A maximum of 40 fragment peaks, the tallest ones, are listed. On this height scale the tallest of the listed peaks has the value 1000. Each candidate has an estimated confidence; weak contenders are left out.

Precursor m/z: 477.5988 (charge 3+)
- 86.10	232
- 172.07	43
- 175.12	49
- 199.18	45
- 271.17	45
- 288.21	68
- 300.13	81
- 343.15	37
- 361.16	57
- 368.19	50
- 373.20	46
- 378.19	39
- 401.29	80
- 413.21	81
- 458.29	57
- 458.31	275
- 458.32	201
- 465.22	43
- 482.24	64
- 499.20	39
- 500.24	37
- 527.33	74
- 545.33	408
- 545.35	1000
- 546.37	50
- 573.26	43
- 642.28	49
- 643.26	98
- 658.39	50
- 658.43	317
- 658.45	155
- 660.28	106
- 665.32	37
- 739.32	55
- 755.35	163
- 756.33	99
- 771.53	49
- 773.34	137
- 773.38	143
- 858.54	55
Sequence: GNQLC(+57.02)SLISGIIR
Estimated confidence: very strong, 99%
Modified residues: carbamidomethylation on C5; Chemical formula: C60H107N19O19S; Calculated mass: 1429.7711 Da; Mass error: +2.4 ppm; Matched intensity: 58%; Backbone bonds with an ion: 10 of 12; Species: Homo sapiens; Precursor neutral mass: 1429.775 Da; Order not fixed by the main ion series: G1-N2, I12-R13
Assigned peaks:
- 86.10	232 <imm(L/I)>
- 172.07	43 <b2>
- 175.12	49 <n/a>
- 199.18	45 <n/a>
- 271.17	45 <n/a>
- 288.21	68 <y2>
- 300.13	81 <b3>
- 343.15	37 <n/a>
- 361.16	57 <n/a>
- 368.19	50 <n/a>
- 373.20	46 <n/a>
- 378.19	39 <n/a>
- 401.29	80 <y3>
- 413.21	81 <b4>
- 458.29	57 <n/a>
- 458.31	275 <y4>
- 458.32	201 <n/a>
- 465.22	43 <n/a>
- 482.24	64 <n/a>
- 499.20	39 <n/a>
- 500.24	37 <n/a>
- 527.33	74 <y5-H2O>
- 545.33	408 <n/a>
- 545.35	1000 <y5>
- 546.37	50 <n/a>
- 573.26	43 <n/a>
- 642.28	49 <n/a>
- 643.26	98 <b6-NH3>
- 658.39	50 <n/a>
- 658.43	317 <y6>
- 658.45	155 <n/a>
- 660.28	106 <b6>
- 665.32	37 <n/a>
- 739.32	55 <n/a>
- 755.35	163 <b7-H2O>
- 756.33	99 <b7-NH3>
- 771.53	49 <n/a>
- 773.34	137 <n/a>
- 773.38	143 <n/a>
- 858.54	55 <y8>

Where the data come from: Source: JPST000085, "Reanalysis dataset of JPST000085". Taxon: Homo sapiens. The sample: strain: 585A1 induced pluripotent stem cell line; material: cells. Proteolysis: trypsin. Tandem mass spectra were obtained on TripleTOF 5600.